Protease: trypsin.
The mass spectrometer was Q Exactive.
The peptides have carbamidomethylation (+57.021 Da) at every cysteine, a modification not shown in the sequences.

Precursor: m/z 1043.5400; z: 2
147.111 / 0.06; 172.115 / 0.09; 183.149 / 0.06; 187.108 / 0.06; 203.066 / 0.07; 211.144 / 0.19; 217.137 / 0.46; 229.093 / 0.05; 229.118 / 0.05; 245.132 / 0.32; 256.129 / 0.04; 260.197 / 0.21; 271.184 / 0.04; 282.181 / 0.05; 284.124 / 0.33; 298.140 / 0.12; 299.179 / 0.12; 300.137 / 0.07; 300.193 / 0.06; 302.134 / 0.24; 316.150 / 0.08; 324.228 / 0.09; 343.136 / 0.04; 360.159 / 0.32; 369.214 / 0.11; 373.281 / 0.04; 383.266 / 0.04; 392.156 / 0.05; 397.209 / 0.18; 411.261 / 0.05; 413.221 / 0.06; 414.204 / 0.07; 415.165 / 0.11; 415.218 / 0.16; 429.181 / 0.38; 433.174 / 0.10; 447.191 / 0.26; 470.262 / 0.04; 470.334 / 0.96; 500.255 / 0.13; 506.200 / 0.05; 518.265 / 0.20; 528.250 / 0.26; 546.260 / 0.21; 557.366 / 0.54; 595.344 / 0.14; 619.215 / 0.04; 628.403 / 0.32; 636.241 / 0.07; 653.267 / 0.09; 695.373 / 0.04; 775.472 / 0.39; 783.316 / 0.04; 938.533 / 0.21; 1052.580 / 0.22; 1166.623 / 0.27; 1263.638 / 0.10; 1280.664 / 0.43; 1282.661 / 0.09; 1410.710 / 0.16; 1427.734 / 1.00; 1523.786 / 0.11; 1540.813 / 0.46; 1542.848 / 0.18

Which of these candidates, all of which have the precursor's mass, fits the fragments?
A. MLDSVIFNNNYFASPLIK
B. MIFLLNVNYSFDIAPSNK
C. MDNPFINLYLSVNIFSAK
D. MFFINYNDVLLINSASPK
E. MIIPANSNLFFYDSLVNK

Option A, MLDSVIFNNNYFASPLIK. How many b and y ions match? 17 for A, 2 for B, 1 for C, 1 for D and 2 for E.

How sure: 99%
Fragment annotation:
| m/z | ion |
|---|---|
| 147.111 | y1 |
| 183.149 | int(PL-CO) |
| 187.108 | int(SV) |
| 203.066 | int(DS) |
| 211.144 | int(PL) |
| 217.137 | a2 |
| 229.093 | int(NN) |
| 229.118 | int(LD) |
| 245.132 | b2 |
| 256.129 | int(ASP) |
| 260.197 | y2 |
| 282.181 | int(SVI-H2O) |
| 284.124 | int(DSV-H2O) |
| 298.140 | int(LDS-H2O) |
| 300.193 | int(SVI) |
| 302.134 | int(DSV) |
| 316.150 | int(LDS) |
| 324.228 | int(PLI) |
| 343.136 | int(NNN) |
| 360.159 | b3 |
| 369.214 | int(ASPL) |
| 373.281 | y3 |
| 392.156 | int(NNY) |
| 411.261 | int(SPLI) |
| 415.218 | int(LDSV) |
| 429.181 | b4-H2O |
| 447.191 | b4 |
| 470.334 | y4 |
| 506.200 | int(NNNY) |
| 518.265 | a5 |
| 528.250 | b5-H2O |
| 546.260 | b5 |
| 557.366 | y5 |
| 628.403 | y6 |
| 775.472 | y7 |
| 938.533 | y8 |
| 1052.580 | y9 |
| 1166.623 | y10 |
| 1263.638 | y11-NH3 |
| 1280.664 | y11 |
| 1410.710 | y12-NH3 |
| 1427.734 | y12 |
| 1523.786 | y13-NH3 |
| 1540.813 | y13 |